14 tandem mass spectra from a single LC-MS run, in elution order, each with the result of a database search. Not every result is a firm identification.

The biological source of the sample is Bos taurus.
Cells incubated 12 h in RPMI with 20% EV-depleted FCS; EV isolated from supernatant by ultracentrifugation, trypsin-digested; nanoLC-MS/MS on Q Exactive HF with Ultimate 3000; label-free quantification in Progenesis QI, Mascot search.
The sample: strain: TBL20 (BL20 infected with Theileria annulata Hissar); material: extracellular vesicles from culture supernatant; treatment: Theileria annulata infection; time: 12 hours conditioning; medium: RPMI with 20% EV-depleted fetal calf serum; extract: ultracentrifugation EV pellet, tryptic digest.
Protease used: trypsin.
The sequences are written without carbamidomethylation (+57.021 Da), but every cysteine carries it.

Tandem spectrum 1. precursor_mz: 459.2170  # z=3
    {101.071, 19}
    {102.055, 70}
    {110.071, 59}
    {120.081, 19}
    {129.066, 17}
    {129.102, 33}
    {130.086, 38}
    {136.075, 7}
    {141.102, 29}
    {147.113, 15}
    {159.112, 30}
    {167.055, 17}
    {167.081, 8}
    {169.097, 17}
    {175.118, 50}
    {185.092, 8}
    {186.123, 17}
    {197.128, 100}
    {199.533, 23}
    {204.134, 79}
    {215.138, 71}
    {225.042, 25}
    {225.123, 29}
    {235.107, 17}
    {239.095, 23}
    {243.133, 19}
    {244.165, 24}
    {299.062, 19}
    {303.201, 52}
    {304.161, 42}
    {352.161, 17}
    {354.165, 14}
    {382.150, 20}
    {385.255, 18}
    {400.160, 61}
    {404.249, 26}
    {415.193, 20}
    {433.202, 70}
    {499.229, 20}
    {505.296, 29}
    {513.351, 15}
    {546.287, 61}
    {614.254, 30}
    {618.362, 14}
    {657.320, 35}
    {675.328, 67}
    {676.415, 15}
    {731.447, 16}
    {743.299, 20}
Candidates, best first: unassigned

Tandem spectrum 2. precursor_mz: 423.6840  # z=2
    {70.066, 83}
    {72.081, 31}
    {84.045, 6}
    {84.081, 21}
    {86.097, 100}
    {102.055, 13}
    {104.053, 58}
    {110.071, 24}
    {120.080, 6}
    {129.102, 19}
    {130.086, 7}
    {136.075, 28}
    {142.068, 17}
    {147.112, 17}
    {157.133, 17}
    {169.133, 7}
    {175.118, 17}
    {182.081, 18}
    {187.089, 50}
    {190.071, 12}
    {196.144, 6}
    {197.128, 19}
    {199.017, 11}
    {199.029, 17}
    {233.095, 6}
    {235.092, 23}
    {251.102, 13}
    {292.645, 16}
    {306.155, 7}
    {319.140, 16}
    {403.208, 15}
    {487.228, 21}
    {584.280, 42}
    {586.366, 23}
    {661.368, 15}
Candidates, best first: unidentified

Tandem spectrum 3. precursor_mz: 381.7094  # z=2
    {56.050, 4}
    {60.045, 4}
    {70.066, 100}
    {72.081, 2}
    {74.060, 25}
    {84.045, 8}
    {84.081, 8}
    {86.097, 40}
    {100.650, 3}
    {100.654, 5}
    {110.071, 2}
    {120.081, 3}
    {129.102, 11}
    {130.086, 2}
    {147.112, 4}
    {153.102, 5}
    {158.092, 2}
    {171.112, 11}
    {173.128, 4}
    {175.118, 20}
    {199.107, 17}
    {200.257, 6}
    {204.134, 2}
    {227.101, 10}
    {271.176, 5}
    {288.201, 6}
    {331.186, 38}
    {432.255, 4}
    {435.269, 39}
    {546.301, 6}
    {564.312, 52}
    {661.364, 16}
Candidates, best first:
- TPSSSRK 0.40
- something else 0.60
Fragment matches:
    {56.050, 4} <unassigned>
    {60.045, 4} <imm. S>
    {70.066, 100} <imm. P>
    {72.081, 2} <unassigned>
    {74.060, 25} <a1>
    {84.045, 8} <unassigned>
    {84.081, 8} <imm. K-NH3>
    {86.097, 40} <unassigned>
    {100.650, 3} <unassigned>
    {100.654, 5} <unassigned>
    {110.071, 2} <unassigned>
    {120.081, 3} <unassigned>
    {129.102, 11} <y1-H2O>
    {130.086, 2} <y1-NH3>
    {147.112, 4} <y1>
    {153.102, 5} <unassigned>
    {158.092, 2} <unassigned>
    {171.112, 11} <a2>
    {173.128, 4} <unassigned>
    {175.118, 20} <unassigned>
    {199.107, 17} <b2>
    {200.257, 6} <unassigned>
    {204.134, 2} <unassigned>
    {227.101, 10} <unassigned>
    {271.176, 5} <unassigned>
    {288.201, 6} <unassigned>
    {331.186, 38} <y6(2+)>
    {432.255, 4} <unassigned>
    {435.269, 39} <unassigned>
    {546.301, 6} <y5-H2O>
    {564.312, 52} <y5>
    {661.364, 16} <y6>

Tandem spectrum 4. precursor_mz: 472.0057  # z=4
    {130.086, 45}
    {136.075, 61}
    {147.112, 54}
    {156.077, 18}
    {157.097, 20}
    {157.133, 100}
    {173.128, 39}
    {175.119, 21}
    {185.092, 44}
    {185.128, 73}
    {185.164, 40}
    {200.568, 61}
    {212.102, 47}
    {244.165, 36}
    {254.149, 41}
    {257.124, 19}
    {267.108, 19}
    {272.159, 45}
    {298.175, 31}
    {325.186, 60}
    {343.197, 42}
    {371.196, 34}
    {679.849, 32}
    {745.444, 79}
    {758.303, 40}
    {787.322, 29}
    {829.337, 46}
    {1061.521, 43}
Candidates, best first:
- LASALAPSIYEHEDIKK 0.90
Fragment matches:
    {130.086, 45} <y1-NH3>
    {136.075, 61} <imm. Y>
    {147.112, 54} <y1>
    {156.077, 18} <unassigned>
    {157.097, 20} <int(PS-CO)>
    {157.133, 100} <a2>
    {173.128, 39} <unassigned>
    {175.119, 21} <unassigned>
    {185.092, 44} <int(PS)>
    {185.128, 73} <b2>
    {185.164, 40} <unassigned>
    {200.568, 61} <unassigned>
    {212.102, 47} <unassigned>
    {244.165, 36} <a3>
    {254.149, 41} <b3-H2O>
    {257.124, 19} <unassigned>
    {267.108, 19} <int(EH)>
    {272.159, 45} <b3>
    {298.175, 31} <int(PSI)>
    {325.186, 60} <b4-H2O>
    {343.197, 42} <b4>
    {371.196, 34} <unassigned>
    {679.849, 32} <y11(2+)>
    {745.444, 79} <unassigned>
    {758.303, 40} <unassigned>
    {787.322, 29} <unassigned>
    {829.337, 46} <unassigned>
    {1061.521, 43} <y8>

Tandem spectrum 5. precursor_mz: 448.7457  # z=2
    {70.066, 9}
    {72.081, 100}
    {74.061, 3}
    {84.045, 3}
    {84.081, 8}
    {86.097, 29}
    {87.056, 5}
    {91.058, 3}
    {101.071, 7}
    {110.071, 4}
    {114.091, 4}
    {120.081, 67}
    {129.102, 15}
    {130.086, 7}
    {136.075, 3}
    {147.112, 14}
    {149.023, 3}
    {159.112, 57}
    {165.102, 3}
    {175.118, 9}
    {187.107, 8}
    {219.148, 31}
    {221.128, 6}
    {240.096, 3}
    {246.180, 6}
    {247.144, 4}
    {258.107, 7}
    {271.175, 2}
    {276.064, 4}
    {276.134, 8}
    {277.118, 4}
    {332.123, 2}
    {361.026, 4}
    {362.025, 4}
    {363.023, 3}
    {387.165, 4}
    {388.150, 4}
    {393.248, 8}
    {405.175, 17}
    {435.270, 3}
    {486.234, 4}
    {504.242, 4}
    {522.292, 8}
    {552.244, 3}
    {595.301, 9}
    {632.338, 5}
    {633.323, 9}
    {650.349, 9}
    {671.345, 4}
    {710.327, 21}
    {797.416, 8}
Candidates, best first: no peptide assigned

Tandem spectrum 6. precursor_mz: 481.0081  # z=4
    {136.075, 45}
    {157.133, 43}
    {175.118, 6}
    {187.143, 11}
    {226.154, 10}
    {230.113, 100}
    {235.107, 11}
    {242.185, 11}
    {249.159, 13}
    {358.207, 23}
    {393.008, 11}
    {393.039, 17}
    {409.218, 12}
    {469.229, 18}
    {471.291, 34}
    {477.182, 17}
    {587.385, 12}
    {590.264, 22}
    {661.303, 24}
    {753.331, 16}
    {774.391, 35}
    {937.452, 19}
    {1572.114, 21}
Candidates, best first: no confident match

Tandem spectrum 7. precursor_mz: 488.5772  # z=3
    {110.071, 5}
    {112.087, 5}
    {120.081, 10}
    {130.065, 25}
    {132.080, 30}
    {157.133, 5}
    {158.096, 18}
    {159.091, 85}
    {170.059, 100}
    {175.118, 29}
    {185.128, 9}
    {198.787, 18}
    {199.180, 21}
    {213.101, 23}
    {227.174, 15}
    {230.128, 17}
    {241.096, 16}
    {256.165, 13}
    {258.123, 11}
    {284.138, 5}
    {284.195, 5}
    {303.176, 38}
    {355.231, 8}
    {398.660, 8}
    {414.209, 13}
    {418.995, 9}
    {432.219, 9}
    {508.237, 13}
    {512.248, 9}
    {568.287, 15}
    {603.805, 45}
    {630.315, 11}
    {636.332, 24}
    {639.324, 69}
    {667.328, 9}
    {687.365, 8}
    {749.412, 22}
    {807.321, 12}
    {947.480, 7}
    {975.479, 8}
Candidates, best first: unassigned

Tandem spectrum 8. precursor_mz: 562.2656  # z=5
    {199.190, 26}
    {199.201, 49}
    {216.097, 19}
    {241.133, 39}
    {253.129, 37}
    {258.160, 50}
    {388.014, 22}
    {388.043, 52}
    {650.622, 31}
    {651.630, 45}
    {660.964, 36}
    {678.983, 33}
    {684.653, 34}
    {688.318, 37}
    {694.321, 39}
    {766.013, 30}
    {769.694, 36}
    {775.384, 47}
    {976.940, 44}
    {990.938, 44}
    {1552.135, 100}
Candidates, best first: no reliable match

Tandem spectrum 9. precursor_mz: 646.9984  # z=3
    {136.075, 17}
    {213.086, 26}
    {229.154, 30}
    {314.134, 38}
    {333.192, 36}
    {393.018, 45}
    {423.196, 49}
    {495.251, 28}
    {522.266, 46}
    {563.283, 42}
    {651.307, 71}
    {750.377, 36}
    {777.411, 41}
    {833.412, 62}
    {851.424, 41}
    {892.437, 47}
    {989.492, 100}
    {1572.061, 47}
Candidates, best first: no peptide assigned

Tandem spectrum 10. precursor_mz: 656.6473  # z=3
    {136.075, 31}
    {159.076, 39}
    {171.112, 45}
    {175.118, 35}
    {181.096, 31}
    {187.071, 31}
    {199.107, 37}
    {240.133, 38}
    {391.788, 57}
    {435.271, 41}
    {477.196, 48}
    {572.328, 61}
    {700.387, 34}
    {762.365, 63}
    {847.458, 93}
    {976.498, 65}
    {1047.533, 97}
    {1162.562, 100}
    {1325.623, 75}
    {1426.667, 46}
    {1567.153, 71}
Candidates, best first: unidentified

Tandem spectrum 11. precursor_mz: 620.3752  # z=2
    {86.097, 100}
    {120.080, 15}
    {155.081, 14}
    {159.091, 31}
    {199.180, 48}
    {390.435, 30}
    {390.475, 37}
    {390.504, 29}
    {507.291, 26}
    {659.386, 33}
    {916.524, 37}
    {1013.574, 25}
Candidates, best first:
- LLPGTVVQVWK 0.85
- something else 0.15
Fragment matches:
    {86.097, 100} <imm. L/I>
    {120.080, 15} <unassigned>
    {155.081, 14} <int(PG)>
    {159.091, 31} <imm. W>
    {199.180, 48} <a2>
    {390.435, 30} <unassigned>
    {390.475, 37} <unassigned>
    {390.504, 29} <unassigned>
    {507.291, 26} <y9(2+)>
    {659.386, 33} <y5>
    {916.524, 37} <y8>
    {1013.574, 25} <y9>

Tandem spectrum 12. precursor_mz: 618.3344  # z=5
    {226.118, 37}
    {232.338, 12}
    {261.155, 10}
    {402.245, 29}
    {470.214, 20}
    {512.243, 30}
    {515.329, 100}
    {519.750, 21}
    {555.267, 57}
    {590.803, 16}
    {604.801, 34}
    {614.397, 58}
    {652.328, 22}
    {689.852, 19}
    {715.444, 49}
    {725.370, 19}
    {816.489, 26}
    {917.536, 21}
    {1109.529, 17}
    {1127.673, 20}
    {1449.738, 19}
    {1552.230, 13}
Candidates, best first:
- [Acetyl]-MIKEEHEVAVLGAPQSQAPLTTTVINIR 0.90
Fragment matches:
    {226.118, 37} <int(PQ)>
    {232.338, 12} <unassigned>
    {261.155, 10} <unassigned>
    {402.245, 29} <y3>
    {470.214, 20} <b7(2+)>
    {512.243, 30} <int(PQSQA)>
    {515.329, 100} <y4>
    {519.750, 21} <b8(2+)>
    {555.267, 57} <b9(2+)>
    {590.803, 16} <unassigned>
    {604.801, 34} <b10(2+)>
    {614.397, 58} <y5>
    {652.328, 22} <unassigned>
    {689.852, 19} <b12(2+)>
    {715.444, 49} <y6>
    {725.370, 19} <b13(2+)>
    {816.489, 26} <y7>
    {917.536, 21} <y8>
    {1109.529, 17} <b9>
    {1127.673, 20} <y10>
    {1449.738, 19} <b13>
    {1552.230, 13} <unassigned>

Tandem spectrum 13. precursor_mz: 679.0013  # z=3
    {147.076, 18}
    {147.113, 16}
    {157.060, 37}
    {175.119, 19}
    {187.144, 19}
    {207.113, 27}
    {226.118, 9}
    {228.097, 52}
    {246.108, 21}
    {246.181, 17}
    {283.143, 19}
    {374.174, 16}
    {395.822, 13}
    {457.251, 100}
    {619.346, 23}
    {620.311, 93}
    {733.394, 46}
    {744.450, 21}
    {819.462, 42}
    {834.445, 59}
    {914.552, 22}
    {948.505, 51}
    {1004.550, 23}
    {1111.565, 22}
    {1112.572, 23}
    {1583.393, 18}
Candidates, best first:
- FYNSEGYGLGLTLYPQGR 0.90
Fragment matches:
    {147.076, 18} <unassigned>
    {147.113, 16} <unassigned>
    {157.060, 37} <unassigned>
    {175.119, 19} <y1>
    {187.144, 19} <unassigned>
    {207.113, 27} <unassigned>
    {226.118, 9} <int(PQ)>
    {228.097, 52} <unassigned>
    {246.108, 21} <unassigned>
    {246.181, 17} <unassigned>
    {283.143, 19} <a2>
    {374.174, 16} <unassigned>
    {395.822, 13} <unassigned>
    {457.251, 100} <y4>
    {619.346, 23} <unassigned>
    {620.311, 93} <y5>
    {733.394, 46} <y6>
    {744.450, 21} <unassigned>
    {819.462, 42} <unassigned>
    {834.445, 59} <y7>
    {914.552, 22} <unassigned>
    {948.505, 51} <unassigned>
    {1004.550, 23} <y9>
    {1111.565, 22} <unassigned>
    {1112.572, 23} <unassigned>
    {1583.393, 18} <unassigned>

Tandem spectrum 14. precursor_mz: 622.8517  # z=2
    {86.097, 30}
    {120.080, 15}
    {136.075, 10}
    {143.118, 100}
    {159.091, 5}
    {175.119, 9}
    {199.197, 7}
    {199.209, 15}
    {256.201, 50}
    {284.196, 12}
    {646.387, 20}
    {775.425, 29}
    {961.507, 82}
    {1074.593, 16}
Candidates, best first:
- LGIEAYVQVPR 0.70
- something else 0.30
Fragment matches:
    {86.097, 30} <imm. L/I>
    {120.080, 15} <unassigned>
    {136.075, 10} <imm. Y>
    {143.118, 100} <a2>
    {159.091, 5} <unassigned>
    {175.119, 9} <y1>
    {199.197, 7} <unassigned>
    {199.209, 15} <unassigned>
    {256.201, 50} <a3>
    {284.196, 12} <b3>
    {646.387, 20} <unassigned>
    {775.425, 29} <unassigned>
    {961.507, 82} <y8>
    {1074.593, 16} <y9>